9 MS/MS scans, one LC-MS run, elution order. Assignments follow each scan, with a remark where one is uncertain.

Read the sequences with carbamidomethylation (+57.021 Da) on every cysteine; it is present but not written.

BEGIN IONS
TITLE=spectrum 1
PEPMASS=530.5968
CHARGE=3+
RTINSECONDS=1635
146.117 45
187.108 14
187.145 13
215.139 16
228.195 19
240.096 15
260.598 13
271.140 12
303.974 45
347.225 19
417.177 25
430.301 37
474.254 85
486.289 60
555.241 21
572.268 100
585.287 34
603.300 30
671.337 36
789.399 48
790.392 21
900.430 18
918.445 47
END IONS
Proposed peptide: KEENAVESVEPTEK isolated at M+1
Certainty: 90%
Monoisotopic mass: 1587.7628 Da
Precursor neutral mass: 1588.769 Da (M+1 peak)
Order taken from the database: K1-A5, S8-V9, P11-K14
Ion assignments: 187.108: internal SV, 474.254: y4, 555.241: b5-NH3, 572.268: b5, 585.287: y5-H2O, 603.300: y5, 671.337: b6, 789.399: y7, 900.430: y8-H2O, 918.445: y8

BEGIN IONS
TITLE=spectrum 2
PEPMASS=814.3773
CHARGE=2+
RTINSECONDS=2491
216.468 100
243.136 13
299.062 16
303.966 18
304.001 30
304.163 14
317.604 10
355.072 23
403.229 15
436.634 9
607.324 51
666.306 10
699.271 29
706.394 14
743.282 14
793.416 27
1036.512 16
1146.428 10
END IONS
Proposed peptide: IESNM(ox)DQSVGFVER isolated at M+1
Certainty: 99%
Monoisotopic mass: 1625.7355 Da
Precursor neutral mass: 1626.740 Da (M+1 peak)
Order taken from the database: I1-E2, S3-M5, D6-S8, G10-F11, E13-R14
Ion assignments: 243.136: b2, 304.163: y2, 403.229: y3, 607.324: y5, 706.394: y6, 1036.512: y9

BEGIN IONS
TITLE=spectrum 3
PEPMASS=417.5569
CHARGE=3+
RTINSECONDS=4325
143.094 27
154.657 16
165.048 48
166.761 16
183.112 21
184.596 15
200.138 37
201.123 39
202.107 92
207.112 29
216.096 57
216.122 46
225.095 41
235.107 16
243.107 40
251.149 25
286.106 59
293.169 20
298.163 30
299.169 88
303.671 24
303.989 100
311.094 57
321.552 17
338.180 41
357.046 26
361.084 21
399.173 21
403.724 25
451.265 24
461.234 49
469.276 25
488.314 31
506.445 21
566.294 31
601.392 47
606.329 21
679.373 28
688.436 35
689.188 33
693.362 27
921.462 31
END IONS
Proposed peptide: TNIDLSHLIHS isolated at M+1
Certainty: 99%
Monoisotopic mass: 1248.6463 Da
Precursor neutral mass: 1249.649 Da (M+1 peak)
Order taken from the database: T1-N2, H10-S11
Ion assignments: 216.096: b2, 225.095: y2-H2O, 243.107: y2, 303.671: y5 2+, 338.180: y3-H2O, 403.724: y7 2+, 451.265: y4-H2O, 461.234: y8 2+, 469.276: y4, 566.294: y10-NH3 2+, 606.329: y5, 693.362: y6, 921.462: y8

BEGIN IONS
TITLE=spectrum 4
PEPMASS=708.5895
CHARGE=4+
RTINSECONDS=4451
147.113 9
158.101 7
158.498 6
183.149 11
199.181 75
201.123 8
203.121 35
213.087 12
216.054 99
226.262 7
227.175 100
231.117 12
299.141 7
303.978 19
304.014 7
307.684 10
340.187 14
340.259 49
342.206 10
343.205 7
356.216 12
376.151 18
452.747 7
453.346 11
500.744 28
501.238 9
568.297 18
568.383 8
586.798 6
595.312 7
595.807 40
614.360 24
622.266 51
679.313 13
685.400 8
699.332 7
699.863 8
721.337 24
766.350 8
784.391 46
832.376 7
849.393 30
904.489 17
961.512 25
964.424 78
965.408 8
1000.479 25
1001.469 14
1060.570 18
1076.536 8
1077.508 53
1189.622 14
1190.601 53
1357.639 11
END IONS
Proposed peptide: MVDDGSGEAEVWRIEDNELAPVDRK isolated at M+1
Certainty: 60%
Precursor neutral mass: 2830.329 Da (M+1 peak)
Ion assignments: 147.113: y1, 203.121: a2, 231.117: b2, 307.684: y5 2+, 343.205: y6 2+, 614.360: y5, 685.400: y6, 699.863: y12 2+, 1076.536: y18-NH3 2+

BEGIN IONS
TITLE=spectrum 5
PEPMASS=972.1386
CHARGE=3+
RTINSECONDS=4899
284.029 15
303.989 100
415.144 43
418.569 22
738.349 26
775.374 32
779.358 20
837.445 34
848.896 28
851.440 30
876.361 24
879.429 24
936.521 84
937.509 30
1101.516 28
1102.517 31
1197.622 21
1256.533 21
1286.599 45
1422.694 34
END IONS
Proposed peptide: VHLTSLEGVPDSDYINASYINGYQEK isolated at M+2
Certainty: 60%
Precursor neutral mass: 2913.394 Da (M+2 peak)
Ion assignments: 415.144: internal PDSD, 738.349: y6, 837.445: b8, 851.440: y7, 936.521: b9, 1101.516: y9, 1102.517: y9 isotope, 1286.599: y11

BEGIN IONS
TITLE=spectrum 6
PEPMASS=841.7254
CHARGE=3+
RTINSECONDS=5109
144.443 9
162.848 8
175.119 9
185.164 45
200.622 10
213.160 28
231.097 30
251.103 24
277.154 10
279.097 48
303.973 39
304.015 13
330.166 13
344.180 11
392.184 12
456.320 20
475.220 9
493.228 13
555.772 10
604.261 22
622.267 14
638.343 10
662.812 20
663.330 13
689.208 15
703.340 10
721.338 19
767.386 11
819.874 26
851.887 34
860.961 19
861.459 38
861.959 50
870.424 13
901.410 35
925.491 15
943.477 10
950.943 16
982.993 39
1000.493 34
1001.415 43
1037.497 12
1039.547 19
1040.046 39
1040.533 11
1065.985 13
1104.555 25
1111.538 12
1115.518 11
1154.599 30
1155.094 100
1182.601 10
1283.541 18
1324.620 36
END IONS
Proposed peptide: DYITEVVGSSM(ox)PLIGEHQMEDR isolated at M+1
Certainty: 90%
Monoisotopic mass: 2521.1465 Da
Precursor neutral mass: 2522.154 Da (M+1 peak)
Order taken from the database: D1-Y2, G8-M11, P12-I14, G15-D21
Ion assignments: 175.119: y1, 251.103: a2, 279.097: b2, 330.166: internal TEV, 344.180: internal ITE, 392.184: b3, 475.220: b4-H2O, 493.228: b4, 604.261: b5-H2O, 622.267: b5, 662.812: y11 2+, 703.340: b6-H2O, 721.338: b6, 819.874: y15-CH4SO 2+, 851.887: y15 2+, 901.410: y16 2+, 950.943: y17 2+, 1001.415: y8, 1065.985: y19 2+, 1324.620: y11

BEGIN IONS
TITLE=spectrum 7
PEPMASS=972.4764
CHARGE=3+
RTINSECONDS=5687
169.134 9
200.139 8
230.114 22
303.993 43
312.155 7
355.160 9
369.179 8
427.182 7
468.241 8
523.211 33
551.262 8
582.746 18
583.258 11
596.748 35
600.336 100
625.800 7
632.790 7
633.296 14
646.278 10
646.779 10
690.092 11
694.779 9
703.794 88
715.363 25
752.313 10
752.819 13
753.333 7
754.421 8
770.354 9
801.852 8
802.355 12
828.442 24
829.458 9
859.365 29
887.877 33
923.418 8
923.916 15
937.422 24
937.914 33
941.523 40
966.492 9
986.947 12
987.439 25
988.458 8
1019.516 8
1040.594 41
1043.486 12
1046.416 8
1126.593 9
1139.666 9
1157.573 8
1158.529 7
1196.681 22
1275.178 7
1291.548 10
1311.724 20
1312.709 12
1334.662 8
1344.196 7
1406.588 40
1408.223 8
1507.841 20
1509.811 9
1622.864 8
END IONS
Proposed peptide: RDFVDHCDFVDPVDGVVLIDPEQVK isolated at M+2
Certainty: 99%
Monoisotopic mass: 2912.4015 Da
Precursor neutral mass: 2914.407 Da (M+2 peak)
Order taken from the database: R1-D5, C7-D8, P21-K25
Ion assignments: 312.155: internal VDP, 355.160: internal PEQ, 369.179: internal PVDG, 427.182: internal DPVD, 468.241: internal PVDGV, 523.211: b8 2+, 596.748: b9 2+, 600.336: y5, 633.296: b5, 646.278: b10 2+, 646.779: b10 2+ isotope, 694.779: b11-H2O 2+, 703.794: b11 2+, 715.363: y6, 752.313: b12 2+, 752.819: b12 2+ isotope, 753.333: b6-NH3, 754.421: y14 2+, 770.354: b6, 801.852: b13 2+, 802.355: b13 2+ isotope, 828.442: y7, 859.365: b14 2+, 887.877: b15 2+, 937.422: b16 2+, 941.523: y8, 986.947: b17 2+, 1040.594: y9, 1043.486: b18 2+, 1139.666: y10, 1196.681: y11, 1291.548: b10, 1311.724: y12, 1406.588: b11, 1507.841: y14, 1622.864: y15

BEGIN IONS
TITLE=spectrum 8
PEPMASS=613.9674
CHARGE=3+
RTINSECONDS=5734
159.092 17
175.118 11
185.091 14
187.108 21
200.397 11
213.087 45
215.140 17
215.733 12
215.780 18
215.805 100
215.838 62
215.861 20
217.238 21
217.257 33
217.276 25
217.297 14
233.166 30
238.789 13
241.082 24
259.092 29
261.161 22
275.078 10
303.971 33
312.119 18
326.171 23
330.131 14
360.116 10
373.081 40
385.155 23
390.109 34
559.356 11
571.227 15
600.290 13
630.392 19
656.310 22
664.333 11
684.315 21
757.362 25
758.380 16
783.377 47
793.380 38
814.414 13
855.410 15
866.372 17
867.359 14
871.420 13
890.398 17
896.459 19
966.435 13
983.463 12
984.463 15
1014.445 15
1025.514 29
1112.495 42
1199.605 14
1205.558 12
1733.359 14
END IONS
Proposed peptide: PDLWQDAMDHAVTLAR isolated at M+1
Certainty: 99%
Monoisotopic mass: 1837.8781 Da
Precursor neutral mass: 1838.880 Da (M+1 peak)
Order taken from the database: D6-H10, V12-A15
Ion assignments: 159.092: immonium W, 175.118: y1, 185.091: a2, 213.087: b2, 326.171: b3, 559.356: y5, 600.290: y11 2+, 630.392: y6, 664.333: y12 2+, 757.362: y13 2+, 871.420: y15 2+, 1199.605: y11

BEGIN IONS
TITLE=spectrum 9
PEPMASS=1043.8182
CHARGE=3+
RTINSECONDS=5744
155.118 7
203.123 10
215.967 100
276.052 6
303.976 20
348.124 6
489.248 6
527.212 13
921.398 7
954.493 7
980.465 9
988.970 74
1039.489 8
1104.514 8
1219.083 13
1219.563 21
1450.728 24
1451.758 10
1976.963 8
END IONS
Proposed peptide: VMSEMLTEMVPGQEDPSDHELLQELNR isolated at M+2
Certainty: 60%
Precursor neutral mass: 3128.433 Da (M+2 peak)
Ion assignments: 203.123: a2, 348.124: internal MSE, 527.212: internal PGQED, 921.398: b8, 980.465: y17-NH3 2+, 988.970: y17 2+, 1219.083: y21 2+, 1450.728: y12, 1976.963: y17

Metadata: Taxon: Danio rerio. Recorded for this sample: material: photoreceptor outer segments (retina); genotype: bbs1 knockout; time: adult, 5 months; extract: sucrose gradient enriched outer segments. Digestion of the proteins employed trypsin. Which instrument and fragmentation? Q Exactive HF and HCD.